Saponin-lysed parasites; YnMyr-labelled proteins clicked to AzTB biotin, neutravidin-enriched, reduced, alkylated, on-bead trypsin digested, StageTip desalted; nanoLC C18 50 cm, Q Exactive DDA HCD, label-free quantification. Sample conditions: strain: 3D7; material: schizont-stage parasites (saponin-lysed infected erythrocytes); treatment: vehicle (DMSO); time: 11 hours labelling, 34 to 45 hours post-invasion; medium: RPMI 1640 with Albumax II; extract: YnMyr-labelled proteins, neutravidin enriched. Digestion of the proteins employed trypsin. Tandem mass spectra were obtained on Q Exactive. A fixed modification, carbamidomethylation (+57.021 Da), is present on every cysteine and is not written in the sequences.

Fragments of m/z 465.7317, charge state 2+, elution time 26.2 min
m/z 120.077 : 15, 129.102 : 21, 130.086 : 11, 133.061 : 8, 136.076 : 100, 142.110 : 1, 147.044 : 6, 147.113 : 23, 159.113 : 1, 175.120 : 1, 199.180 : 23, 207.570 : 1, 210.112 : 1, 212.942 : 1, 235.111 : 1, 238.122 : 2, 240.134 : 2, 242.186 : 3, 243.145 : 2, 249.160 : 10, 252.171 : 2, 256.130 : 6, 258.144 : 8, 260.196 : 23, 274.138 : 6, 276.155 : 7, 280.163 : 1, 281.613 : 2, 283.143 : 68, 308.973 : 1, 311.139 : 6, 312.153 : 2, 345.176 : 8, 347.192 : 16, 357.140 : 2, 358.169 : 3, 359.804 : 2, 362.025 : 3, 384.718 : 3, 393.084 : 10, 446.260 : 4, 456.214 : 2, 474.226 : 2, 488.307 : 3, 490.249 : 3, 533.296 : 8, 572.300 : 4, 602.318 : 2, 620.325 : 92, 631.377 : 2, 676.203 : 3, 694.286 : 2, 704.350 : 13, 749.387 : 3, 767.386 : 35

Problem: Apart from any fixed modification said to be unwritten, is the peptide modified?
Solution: The answer is no.

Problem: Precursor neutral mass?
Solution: 929.449 Da = 2 × (m/z − 1.00728).

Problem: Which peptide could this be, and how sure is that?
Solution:
1. YFSSVAEK, probability 99%

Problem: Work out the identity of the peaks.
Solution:
m/z 129.102: y1-H2O
m/z 130.086: y1-NH3
m/z 136.076: Y immonium
m/z 147.113: y1
m/z 256.130: int SSV-H2O
m/z 258.144: y2-H2O
m/z 274.138: int SSV
m/z 276.155: y2
m/z 283.143: a2
m/z 311.139: b2
m/z 345.176: int SSVA
m/z 347.192: y3
m/z 446.260: y4
m/z 533.296: y5
m/z 602.318: y6-H2O
m/z 620.325: y6
m/z 749.387: y7-H2O
m/z 767.386: y7

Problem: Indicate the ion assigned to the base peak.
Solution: The ion observed at m/z 136.076 is Y immonium. It represents the immonium ion of tyrosine.